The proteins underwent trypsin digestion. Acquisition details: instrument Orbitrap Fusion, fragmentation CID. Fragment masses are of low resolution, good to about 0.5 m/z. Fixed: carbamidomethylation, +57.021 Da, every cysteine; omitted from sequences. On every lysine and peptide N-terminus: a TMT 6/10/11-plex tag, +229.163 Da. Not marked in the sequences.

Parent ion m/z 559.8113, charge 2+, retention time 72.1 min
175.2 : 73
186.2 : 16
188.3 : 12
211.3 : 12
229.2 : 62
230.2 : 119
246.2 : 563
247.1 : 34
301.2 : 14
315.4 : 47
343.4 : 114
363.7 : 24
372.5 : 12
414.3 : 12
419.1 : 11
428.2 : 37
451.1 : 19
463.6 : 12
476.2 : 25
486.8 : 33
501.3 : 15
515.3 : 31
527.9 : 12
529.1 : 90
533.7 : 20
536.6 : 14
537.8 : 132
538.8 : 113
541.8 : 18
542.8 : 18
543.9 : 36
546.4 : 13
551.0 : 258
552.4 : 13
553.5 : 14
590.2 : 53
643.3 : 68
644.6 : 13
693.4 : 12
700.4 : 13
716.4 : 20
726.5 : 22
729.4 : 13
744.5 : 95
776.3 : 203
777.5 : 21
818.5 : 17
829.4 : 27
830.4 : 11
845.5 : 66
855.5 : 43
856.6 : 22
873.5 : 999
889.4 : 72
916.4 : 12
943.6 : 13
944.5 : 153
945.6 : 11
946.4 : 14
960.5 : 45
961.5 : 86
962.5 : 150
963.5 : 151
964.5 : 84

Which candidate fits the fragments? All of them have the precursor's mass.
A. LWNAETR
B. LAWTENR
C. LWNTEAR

C, LWNTEAR. Totals of matched b and y ions: 8 for A, 6 for B and 11 for C.

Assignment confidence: confident
Peak assignments: 175.2 y1+, 229.2 y2-NH3+, 246.2 y2+, 315.4 a1+, 343.4 b1+, 476.2 y4+, 529.1 b2+, 551.0 precursor-H2O++, 590.2 y5+, 643.3 b3+, 716.4 a4+, 726.5 b4-H2O+, 744.5 b4+, 776.3 y6+, 777.5 y6+ isotope, 845.5 a5+, 855.5 b5-H2O+, 873.5 b5+, 944.5 b6+, 945.6 b6+ isotope